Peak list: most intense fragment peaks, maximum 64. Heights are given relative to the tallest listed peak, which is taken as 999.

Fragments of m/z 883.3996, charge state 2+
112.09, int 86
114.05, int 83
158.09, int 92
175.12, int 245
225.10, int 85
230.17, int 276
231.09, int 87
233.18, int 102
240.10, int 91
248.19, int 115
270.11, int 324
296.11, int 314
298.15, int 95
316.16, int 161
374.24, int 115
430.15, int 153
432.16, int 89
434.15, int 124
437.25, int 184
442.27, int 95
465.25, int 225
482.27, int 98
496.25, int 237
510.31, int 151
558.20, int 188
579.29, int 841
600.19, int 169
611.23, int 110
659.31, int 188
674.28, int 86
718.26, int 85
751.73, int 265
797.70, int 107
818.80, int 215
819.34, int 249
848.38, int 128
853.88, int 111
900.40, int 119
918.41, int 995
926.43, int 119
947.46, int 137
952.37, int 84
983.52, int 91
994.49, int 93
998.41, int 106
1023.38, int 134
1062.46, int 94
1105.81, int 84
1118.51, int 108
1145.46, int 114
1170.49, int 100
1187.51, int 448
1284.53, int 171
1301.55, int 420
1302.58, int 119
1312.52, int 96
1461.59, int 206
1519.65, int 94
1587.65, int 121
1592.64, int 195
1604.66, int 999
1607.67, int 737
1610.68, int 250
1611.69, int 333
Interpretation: (tmtpro)-C(cam)NPGDVC(cam)YYASR
Match probability: 99%
PTMs: a TMTpro tag on the N-terminus, carbamidomethylation on C1 and carbamidomethylation on C7
Formula: C68[13C]7H113N19[15N]2O24S2
Bond coverage: 7 of 11
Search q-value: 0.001
Protein: Collagen alpha-2(IV) chain (COL4A2, P08572)
Protein's organism: Homo sapiens
Order not shown by the fragments: P3-D5, Y9-S11
Annotated peaks:
918.41 → y7
579.29 → b2
1187.51 → y10
1301.55 → y11
270.11 → internal PGD
819.34 → y6
175.12 → y1
496.25 → y4
465.25 → b1
659.31 → y5
558.20 → internal C(cam)YYA
437.25 → a1
1284.53 → y11-NH3
316.16 → y3-NH3
947.46 → b6
848.38 → b5
900.40 → y7-H2O
1170.49 → y10-NH3
158.09 → y1-NH3
432.16 → internal GDVC(cam)
112.09 → R-NH3 immonium

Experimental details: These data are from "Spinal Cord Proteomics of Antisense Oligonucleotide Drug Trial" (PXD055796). The sample under study is from Homo sapiens. Post-mortem spinal cord tissue from C9orf72 ALS patients treated with the antisense oligonucleotide BIIB078, untreated C9orf72 ALS cases and controls was profiled by global proteomics to assess target engagement and proteome changes. Samples were TMT-multiplexed in two batches, each fractionated offline by high-pH reversed-phase chromatography. Sample details: run type: fraction series; material: spinal cord tissue; extract: high-pH reversed-phase peptide fraction; fraction: 58. The peptides result from digestion with trypsin. Recorded with HCD fragmentation (instrument: Orbitrap Astral).